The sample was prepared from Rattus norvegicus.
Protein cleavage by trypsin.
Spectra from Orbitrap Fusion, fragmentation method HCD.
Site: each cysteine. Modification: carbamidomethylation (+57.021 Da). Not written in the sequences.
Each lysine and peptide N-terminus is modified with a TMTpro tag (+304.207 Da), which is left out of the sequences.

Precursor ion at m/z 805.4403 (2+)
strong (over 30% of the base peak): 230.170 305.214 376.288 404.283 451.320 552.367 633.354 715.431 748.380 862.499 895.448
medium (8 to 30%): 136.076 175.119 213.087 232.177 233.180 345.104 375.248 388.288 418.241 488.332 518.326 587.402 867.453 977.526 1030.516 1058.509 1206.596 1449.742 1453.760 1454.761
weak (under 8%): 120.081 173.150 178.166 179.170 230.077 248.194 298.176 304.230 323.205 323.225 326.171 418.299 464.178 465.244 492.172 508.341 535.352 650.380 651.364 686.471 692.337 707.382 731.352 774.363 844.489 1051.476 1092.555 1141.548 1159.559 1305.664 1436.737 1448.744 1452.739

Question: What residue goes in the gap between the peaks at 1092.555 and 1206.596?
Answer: They sit 114.041 apart, and that matches asparagine (N) (residue mass 114.043).

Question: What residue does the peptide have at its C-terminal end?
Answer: K (lysine).

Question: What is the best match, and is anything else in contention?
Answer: VNDDFYTK
Conf.: 0.99
Runners-up: none in contention

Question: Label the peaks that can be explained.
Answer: b4 748.380; b1 404.283; y1 451.320; tag ion 305.214; y2 552.367; a1 376.288; b3 633.354; b5 895.448; y4 862.499; y3 715.431; b2 518.326; b6 1058.509; a5 867.453; y5 977.526; a6 1030.516; y7 1206.596; NDD internal 345.104; immonium Y 136.076; ND internal 230.077; y6 1092.555; immonium F 120.081; NDDF internal 492.172; b7 1159.559; b7-H2O 1141.548; y4-H2O 844.489; b4-NH3 731.352

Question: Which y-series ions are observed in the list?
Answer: y1, y2, y3, y4, y5, y6 and y7.

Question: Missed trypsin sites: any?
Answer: None were missed.